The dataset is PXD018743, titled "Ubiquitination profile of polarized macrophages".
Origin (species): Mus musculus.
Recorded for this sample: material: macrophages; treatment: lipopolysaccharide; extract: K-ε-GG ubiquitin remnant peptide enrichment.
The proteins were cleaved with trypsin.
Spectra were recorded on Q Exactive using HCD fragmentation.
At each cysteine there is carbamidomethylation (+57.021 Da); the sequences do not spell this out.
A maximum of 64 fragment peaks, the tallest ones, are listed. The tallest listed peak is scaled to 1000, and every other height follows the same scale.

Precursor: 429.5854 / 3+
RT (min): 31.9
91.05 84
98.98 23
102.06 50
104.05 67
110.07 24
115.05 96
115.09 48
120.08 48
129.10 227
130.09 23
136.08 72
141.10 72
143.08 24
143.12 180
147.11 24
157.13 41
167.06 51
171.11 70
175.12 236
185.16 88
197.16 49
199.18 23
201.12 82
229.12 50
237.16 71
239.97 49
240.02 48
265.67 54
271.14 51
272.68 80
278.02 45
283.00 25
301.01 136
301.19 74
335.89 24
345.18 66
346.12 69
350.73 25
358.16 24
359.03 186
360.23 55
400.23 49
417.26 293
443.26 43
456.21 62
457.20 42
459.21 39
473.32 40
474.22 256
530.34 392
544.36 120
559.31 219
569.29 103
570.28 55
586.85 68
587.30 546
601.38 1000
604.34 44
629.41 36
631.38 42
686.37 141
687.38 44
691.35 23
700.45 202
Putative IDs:
* KTDEIVALK[GG]R, near certain, 99%
Modifications: a diglycine remnant of ubiquitin on K9; Monoisotopic mass: 1285.7354 Da; Matched intensity: 63%; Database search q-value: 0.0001; Taxon: Mus musculus; Order not fixed by the main ion series: K1-D3
What each peak is:
601.38: y4
587.30: b5
530.34: y3
417.26: y2
474.22: b4
175.12: y1
559.31: a5
700.45: y5
143.12: internal VA-CO
686.37: b6
569.29: b5-H2O
301.19: y4^2
171.11: internal VA
346.12: internal TDE
345.18: b3
456.21: b4-H2O
570.28: b5-NH3
265.67: y3^2
102.06: immonium E
400.23: y2-NH3
457.20: b4-NH3
459.21: internal TDEI
350.73: y5^2
358.16: internal DEI